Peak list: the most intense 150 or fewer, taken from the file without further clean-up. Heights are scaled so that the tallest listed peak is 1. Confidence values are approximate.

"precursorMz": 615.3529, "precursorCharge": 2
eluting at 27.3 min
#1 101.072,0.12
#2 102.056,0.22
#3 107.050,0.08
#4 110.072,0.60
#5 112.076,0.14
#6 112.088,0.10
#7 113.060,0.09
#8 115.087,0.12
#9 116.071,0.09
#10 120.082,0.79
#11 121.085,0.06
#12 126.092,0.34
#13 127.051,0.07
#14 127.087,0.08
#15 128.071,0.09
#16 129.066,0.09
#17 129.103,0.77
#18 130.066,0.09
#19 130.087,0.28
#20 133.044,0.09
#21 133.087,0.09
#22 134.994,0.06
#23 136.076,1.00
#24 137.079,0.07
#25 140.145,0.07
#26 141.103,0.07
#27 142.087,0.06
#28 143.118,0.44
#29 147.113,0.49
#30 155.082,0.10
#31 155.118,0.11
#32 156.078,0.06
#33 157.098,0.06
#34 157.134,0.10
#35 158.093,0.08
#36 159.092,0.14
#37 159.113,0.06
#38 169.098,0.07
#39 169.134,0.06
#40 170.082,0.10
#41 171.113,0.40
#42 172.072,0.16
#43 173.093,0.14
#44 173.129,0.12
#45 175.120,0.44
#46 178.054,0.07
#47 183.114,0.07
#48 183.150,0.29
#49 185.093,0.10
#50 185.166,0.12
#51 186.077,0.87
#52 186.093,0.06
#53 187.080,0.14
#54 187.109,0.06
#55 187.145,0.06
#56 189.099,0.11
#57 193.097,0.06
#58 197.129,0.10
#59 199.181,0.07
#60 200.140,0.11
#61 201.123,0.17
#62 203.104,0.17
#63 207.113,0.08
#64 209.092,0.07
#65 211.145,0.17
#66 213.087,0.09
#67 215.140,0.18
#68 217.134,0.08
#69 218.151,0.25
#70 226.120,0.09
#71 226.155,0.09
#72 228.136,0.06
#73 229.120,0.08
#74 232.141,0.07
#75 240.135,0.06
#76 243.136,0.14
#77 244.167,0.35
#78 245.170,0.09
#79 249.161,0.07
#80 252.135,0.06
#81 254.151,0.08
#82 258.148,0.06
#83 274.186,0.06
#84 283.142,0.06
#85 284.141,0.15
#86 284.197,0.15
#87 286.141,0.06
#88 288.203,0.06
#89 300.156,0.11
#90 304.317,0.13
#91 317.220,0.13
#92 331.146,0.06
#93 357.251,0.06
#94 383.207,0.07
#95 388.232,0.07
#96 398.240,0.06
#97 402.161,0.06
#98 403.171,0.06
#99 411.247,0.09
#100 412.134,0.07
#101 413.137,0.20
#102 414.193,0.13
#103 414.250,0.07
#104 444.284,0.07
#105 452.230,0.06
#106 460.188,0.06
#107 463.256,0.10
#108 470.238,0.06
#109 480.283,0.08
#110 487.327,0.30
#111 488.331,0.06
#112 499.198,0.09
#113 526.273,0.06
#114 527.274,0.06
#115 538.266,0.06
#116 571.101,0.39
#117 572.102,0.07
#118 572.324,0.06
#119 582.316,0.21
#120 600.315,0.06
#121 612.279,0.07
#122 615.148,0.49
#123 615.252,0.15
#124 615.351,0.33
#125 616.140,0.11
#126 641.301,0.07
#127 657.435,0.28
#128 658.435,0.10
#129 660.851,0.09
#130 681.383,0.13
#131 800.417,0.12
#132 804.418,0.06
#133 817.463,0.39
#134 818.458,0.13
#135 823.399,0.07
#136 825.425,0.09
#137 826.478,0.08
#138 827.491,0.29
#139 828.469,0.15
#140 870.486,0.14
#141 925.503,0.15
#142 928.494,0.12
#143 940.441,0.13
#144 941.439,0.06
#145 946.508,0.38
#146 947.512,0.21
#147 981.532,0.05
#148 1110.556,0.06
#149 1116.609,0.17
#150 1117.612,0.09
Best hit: LGIEC[Carbamidomethyl]GIGLVAK
Estimated probability: 99%
Modified residues: carbamidomethylation on C5
Explained intensity: 29%
Cleavages seen: 9 of 11
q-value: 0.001
Observed mass: 1228.691 Da
Stretches of unproven order: G6-I7, G8-L9
Matched peaks: 102.056: Imm-E | 129.103: y1-H2O | 130.087: y1-NH3 | 133.044: Imm-C(cam) | 143.118: a2 | 147.113: y1 | 171.113: b2 | 200.140: y2-H2O | 201.123: y2-NH3 | 218.151: y2 | 228.136: GIG internal | 284.197: b3 | 300.156: GIE internal | 317.220: y3 | 331.146: C[Carbamidomethyl]GI internal | 403.171: IEC[Carbamidomethyl] internal | 460.188: GIEC[Carbamidomethyl] internal | 487.327: y5 | 488.331: y5 M+1 | 612.279: b6-H2O | 615.351: prec++ | 657.435: y7 | 658.435: y7 M+1 | 817.463: y8 | 818.458: y8 M+1 | 928.494: y9-H2O | 946.508: y9 | 947.512: y9 M+1 | 1116.609: y11 | 1117.612: y11 M+1

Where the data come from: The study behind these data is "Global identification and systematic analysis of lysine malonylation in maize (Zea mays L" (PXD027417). The biological source of the sample is Zea mays. Qualitative survey of lysine malonylation in maize young leaves. Leaf protein pooled from three plants was digested, fractionated and enriched with an anti-malonyllysine antibody, then analysed by LC-MS/MS to map malonylation sites; there is no comparison between conditions. The digestion used trypsin. Instrument = Q Exactive Plus; fragmentation = HCD.